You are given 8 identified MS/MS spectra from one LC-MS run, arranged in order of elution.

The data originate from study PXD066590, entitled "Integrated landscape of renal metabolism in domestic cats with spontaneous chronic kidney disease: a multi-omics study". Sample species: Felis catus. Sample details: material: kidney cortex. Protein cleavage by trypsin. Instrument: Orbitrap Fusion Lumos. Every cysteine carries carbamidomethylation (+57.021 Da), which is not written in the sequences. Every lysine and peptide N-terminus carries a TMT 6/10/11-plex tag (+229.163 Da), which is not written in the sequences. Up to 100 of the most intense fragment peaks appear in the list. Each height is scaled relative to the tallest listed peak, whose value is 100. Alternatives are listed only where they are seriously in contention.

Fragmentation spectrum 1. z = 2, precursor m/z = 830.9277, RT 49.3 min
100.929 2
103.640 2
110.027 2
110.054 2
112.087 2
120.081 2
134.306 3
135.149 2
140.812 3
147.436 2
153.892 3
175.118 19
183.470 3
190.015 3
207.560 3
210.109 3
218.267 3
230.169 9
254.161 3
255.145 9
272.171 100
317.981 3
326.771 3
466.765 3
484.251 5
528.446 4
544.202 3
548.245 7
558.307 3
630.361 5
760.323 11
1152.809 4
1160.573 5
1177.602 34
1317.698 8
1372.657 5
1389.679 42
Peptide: LTADFREDPDPR
P(correct): 90%
Modifications: only the fixed ones; Elemental formula: C69[13C]4H114N19[15N]O24; Observed mass: 1659.841 Da
Assigned peaks: 112.087 = imm R-NH3, 120.081 = imm F, 175.118 = y1+, 230.169 = whole tag, 254.161 = y2-H2O+, 255.145 = y2-NH3+, 272.171 = y2+, 484.251 = y4+, 548.245 = internal DFRE, 630.361 = b4+, 1160.573 = b8-NH3+, 1177.602 = b8+, 1372.657 = b10-NH3+, 1389.679 = b10+

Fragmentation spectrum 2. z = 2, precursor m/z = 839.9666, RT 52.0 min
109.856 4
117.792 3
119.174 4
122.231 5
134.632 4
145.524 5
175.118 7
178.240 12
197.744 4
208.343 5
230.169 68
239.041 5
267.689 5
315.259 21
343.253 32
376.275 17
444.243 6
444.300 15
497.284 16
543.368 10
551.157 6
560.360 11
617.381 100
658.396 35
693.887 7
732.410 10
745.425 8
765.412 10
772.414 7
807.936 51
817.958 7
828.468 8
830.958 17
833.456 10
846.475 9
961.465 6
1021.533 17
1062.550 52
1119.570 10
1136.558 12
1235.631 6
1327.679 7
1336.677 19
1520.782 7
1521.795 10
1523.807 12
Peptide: ITVDSTTDGPSK
P(correct): 99%
Modifications: only the fixed ones; Elemental formula: C66[13C]8H125N15[15N]2O26; Observed mass: 1677.919 Da
Assigned peaks: 230.169 = whole tag, 315.259 = a1+, 343.253 = b1+, 376.275 = y1+, 444.300 = b2+, 543.368 = b3+, 560.360 = y3+, 617.381 = y4+, 658.396 = b4+, 732.410 = y5+, 745.425 = b5+, 828.468 = b6-H2O+, 830.958 = parent-H2O++, 833.456 = y6+, 846.475 = b6+, 1021.533 = y8+, 1062.550 = b8+, 1119.570 = b9+, 1136.558 = y9+, 1235.631 = y10+, 1336.677 = y11+

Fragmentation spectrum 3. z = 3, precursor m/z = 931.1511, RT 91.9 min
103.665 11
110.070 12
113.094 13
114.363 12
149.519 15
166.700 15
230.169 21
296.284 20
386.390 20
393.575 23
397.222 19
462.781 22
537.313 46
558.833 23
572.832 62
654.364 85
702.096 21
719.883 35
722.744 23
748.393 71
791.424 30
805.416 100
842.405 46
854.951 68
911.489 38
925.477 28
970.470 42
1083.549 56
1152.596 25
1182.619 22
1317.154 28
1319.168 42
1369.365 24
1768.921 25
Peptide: EEVKEAYMGNVLQGGEGQAPAR
P(correct): 90%
Modifications: only the fixed ones; Elemental formula: C114[13C]8H197N31[15N]2O39S; Observed mass: 2790.431 Da
Assigned peaks: 230.169 = whole tag, 397.222 = y4-NH3+, 537.313 = b5++, 572.832 = b6++, 654.364 = b7++, 719.883 = b8++, 748.393 = b9++, 805.416 = b10++, 842.405 = y9+, 854.951 = b11++, 911.489 = b12++, 925.477 = parent-NH3+++, 970.470 = y10+, 1083.549 = y11+, 1152.596 = y20++, 1182.619 = y12+

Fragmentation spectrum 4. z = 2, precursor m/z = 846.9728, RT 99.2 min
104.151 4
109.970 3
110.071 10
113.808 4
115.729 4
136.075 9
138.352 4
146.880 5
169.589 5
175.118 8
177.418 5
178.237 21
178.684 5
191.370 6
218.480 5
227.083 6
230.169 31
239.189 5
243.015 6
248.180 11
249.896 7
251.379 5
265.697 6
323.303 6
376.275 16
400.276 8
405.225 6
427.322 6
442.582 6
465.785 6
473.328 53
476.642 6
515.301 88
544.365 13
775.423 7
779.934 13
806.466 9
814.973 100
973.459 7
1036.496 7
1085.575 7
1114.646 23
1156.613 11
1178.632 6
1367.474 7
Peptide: GLDPYNM(+15.99)LAPK
P(correct): 99%
Modifications: oxidation on M7; Elemental formula: C71[13C]8H127N15[15N]2O21S; Observed mass: 1691.931 Da
Assigned peaks: 136.075 = imm Y, 230.169 = whole tag, 376.275 = y1+, 400.276 = b2+, 473.328 = y2+, 515.301 = b3+, 544.365 = y3+, 775.423 = b5+, 814.973 = parent-CH4SO++, 1036.496 = b7+, 1085.575 = b8-CH4SO+, 1114.646 = y8-CH4SO+, 1156.613 = b9-CH4SO+, 1178.632 = y8+

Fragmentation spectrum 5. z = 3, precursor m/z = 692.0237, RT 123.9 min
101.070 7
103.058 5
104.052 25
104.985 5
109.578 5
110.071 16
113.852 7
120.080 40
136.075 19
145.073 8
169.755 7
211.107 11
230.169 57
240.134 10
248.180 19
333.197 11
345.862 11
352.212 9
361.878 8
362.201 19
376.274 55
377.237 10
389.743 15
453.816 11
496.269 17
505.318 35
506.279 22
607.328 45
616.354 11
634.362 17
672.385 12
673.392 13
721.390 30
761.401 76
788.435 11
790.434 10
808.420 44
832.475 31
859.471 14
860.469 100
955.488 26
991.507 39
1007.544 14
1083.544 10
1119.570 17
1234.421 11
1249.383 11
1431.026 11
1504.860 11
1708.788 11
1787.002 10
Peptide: FETPGVMQFSSEEK
P(correct): 99%
Modifications: only the fixed ones; Elemental formula: C87[13C]8H146N18[15N]2O29S; Observed mass: 2073.049 Da
Assigned peaks: 101.070 = imm Q, 104.052 = imm M, 120.080 = imm F, 230.169 = whole tag, 376.274 = y1+, 377.237 = b1+, 505.318 = y2+, 506.279 = b2+, 607.328 = b3+, 616.354 = y3-H2O+, 634.362 = y3+, 721.390 = y4+, 761.401 = b5+, 808.420 = y5+, 832.475 = a6+, 860.469 = b6+, 955.488 = y6+, 991.507 = b7+, 1083.544 = y7+, 1119.570 = b8+

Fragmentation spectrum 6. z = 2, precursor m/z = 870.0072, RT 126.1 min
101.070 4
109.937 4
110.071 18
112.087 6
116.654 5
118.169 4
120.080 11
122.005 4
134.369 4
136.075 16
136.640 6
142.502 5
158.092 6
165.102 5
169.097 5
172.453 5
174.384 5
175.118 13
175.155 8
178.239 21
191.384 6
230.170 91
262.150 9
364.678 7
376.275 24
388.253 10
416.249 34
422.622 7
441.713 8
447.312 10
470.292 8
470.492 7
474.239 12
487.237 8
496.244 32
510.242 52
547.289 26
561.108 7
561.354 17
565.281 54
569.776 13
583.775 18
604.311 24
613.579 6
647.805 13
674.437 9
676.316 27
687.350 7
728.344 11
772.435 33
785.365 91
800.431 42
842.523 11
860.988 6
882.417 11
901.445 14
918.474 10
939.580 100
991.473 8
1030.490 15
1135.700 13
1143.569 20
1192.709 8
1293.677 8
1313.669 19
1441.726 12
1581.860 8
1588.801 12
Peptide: WMGPVPPAINAK
P(correct): 99%
Modifications: only the fixed ones; Elemental formula: C76[13C]8H133N17[15N]2O18S; Observed mass: 1738.000 Da
Assigned peaks: 230.170 = whole tag, 376.275 = y1+, 388.253 = a1+, 416.249 = b1+, 447.312 = y2+, 470.292 = y7++, 547.289 = b2+, 561.354 = y3+, 604.311 = b3+, 674.437 = y4+, 772.435 = a5+, 800.431 = b5+, 842.523 = y6+, 939.580 = y7+, 1135.700 = y9+

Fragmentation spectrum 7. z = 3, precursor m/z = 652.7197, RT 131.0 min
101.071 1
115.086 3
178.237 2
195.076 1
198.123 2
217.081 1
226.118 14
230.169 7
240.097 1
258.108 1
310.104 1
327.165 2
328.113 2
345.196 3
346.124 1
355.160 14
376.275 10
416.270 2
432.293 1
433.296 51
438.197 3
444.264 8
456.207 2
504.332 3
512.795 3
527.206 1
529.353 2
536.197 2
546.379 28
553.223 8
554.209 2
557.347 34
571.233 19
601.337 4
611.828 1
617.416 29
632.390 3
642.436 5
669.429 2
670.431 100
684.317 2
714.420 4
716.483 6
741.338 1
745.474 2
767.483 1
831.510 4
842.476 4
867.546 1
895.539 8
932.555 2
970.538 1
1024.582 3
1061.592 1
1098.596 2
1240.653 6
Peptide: DVLLPQETDVALGK
P(correct): 99%
Modifications: only the fixed ones; Elemental formula: C82[13C]8H152N18[15N]2O27; Observed mass: 1955.137 Da
Assigned peaks: 101.071 = imm Q, 198.123 = internal PQ-CO, 217.081 = internal TD, 226.118 = internal PQ, 230.169 = whole tag, 240.097 = internal QE-H2O, 258.108 = internal QE, 328.113 = internal ETD-H2O, 345.196 = b1+, 346.124 = internal ETD, 355.160 = internal PQE, 376.275 = y1+, 416.270 = a2+, 433.296 = y2+, 444.264 = b2+, 456.207 = internal PQET, 529.353 = a3+, 546.379 = y3+, 557.347 = b3+, 571.233 = internal PQETD, 617.416 = y4+, 642.436 = a4+, 670.431 = b4+, 716.483 = y5+, 767.483 = b5+, 831.510 = y6+, 867.546 = a6+, 895.539 = b6+, 932.555 = y7+, 1024.582 = b7+, 1061.592 = y8+, 1240.653 = b9+

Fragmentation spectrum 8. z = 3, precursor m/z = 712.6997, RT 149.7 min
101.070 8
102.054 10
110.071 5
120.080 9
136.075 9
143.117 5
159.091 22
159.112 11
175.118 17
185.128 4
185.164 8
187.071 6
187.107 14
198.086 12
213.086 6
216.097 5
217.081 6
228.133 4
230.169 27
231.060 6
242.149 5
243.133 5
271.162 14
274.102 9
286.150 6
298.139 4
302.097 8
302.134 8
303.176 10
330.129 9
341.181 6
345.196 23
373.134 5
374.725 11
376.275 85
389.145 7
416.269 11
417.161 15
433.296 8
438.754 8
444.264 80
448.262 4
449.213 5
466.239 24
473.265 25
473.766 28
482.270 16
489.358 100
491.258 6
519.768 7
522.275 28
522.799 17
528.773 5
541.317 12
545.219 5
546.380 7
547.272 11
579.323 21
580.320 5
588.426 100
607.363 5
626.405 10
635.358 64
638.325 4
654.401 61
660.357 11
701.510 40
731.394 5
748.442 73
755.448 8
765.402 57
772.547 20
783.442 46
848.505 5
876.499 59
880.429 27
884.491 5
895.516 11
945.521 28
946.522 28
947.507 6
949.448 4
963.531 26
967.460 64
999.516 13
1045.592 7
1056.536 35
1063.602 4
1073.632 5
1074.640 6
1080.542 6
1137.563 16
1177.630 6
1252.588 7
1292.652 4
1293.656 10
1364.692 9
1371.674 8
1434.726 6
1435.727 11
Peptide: DVPLETDGLSDWLYQR
P(correct): 99%
Modifications: only the fixed ones; Elemental formula: C93[13C]4H147N22[15N]O31; Observed mass: 2135.077 Da
Assigned peaks: 101.070 = imm Q, 102.054 = imm E, 136.075 = imm Y, 159.091 = imm W, 175.118 = y1+, 230.169 = whole tag, 274.102 = internal TDG, 286.150 = y2-NH3+, 303.176 = y2+, 345.196 = b1+, 389.145 = internal SDW, 416.269 = a2+, 444.264 = b2+, 449.213 = y3-NH3+, 466.239 = y3+, 541.317 = b3+, 579.323 = y4+, 626.405 = a4+, 654.401 = b4+, 755.448 = a5+, 765.402 = y5+, 783.442 = b5+, 880.429 = y6+, 884.491 = b6+, 949.448 = y7-H2O+, 967.460 = y7+, 999.516 = b7+, 1056.536 = b8+, 1080.542 = y8+, 1137.563 = y9+, 1252.588 = y10+, 1371.674 = b11+
Likely also present: YEILQSVDDAAIVIK [z=3] - 376.275 = y1+, 489.358 = y2+, 522.275 = b2+, 588.426 = y3+, 635.358 = b3+, 701.510 = y4+, 748.442 = b4+, 772.547 = y5+, 876.499 = b5+, 963.531 = b6+, 1073.632 = y8+, 1177.630 = b8+, 1292.652 = b9+, 1434.726 = b11+